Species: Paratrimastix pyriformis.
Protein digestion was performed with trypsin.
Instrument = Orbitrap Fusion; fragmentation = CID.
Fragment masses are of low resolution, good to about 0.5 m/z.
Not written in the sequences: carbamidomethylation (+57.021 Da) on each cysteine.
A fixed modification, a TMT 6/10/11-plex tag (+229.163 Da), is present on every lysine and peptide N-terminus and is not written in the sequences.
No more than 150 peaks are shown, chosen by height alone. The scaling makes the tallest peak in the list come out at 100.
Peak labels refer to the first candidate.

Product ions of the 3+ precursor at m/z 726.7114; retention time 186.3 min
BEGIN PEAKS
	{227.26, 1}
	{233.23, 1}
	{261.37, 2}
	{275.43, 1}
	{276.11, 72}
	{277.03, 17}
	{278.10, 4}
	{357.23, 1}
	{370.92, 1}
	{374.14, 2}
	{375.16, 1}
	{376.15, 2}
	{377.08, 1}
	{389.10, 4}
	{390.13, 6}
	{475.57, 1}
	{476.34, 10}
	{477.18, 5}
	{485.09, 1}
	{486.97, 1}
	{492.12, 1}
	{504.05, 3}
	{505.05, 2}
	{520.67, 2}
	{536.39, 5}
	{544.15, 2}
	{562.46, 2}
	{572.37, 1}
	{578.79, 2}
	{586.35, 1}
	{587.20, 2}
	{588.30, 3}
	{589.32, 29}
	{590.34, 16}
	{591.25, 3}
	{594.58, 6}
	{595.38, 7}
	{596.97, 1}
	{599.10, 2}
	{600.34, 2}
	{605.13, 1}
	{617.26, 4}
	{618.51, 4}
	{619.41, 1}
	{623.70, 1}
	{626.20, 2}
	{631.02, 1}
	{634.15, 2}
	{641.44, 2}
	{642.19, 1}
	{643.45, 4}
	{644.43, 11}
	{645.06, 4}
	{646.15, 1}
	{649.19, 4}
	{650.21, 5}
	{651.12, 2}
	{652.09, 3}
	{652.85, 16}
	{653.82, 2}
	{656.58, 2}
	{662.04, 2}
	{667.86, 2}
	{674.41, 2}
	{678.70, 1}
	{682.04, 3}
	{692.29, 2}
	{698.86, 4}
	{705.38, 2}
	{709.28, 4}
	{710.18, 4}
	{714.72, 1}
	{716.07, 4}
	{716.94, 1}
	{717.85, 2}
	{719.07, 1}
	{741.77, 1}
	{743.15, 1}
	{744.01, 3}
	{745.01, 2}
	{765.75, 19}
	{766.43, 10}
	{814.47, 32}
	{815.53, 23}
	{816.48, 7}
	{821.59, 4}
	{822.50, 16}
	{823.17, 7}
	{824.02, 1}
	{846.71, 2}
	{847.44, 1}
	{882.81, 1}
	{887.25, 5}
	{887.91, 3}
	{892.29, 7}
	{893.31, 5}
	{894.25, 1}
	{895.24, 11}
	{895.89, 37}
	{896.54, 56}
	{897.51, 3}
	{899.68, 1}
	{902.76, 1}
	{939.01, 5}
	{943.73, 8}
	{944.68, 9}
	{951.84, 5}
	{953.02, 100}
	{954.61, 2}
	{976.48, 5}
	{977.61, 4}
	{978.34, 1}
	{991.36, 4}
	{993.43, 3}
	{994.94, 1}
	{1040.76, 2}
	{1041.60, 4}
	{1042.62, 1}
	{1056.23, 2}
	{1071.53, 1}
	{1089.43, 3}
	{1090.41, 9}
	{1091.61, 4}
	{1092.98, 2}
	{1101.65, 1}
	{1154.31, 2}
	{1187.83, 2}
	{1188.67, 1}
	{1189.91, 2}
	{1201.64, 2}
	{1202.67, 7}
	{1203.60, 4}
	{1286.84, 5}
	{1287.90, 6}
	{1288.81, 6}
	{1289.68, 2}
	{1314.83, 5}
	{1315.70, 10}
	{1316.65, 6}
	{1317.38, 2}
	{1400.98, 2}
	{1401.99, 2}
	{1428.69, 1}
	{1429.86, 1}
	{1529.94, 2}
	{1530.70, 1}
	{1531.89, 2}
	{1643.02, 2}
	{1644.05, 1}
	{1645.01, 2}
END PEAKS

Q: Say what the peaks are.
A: 276.11: y2 +PC, 389.10: y3 +I, 649.19: y5 +IM[+15.9949], 892.29: y7 +NE, 991.36: y8 +V, 476.34: b2 +FV, 589.32: b3 +L, 814.47: b6 +PGA, 1286.84: b10, 1529.94: b12 +NE, 765.75: b12(2+), 895.89: b14(2+) +IM[+15.9949], 893.31: y7 iso1

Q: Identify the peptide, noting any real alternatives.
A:
1. FVLPGAPEFVNEIM[+15.9949]IPC 99%

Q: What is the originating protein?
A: Pyruvate:ferredoxin oxidoreductase (PAPYR_5359, A0ABQ8UHW7), residues 629 to 645.

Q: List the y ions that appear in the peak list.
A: y2, y3, y5, y7 and y8.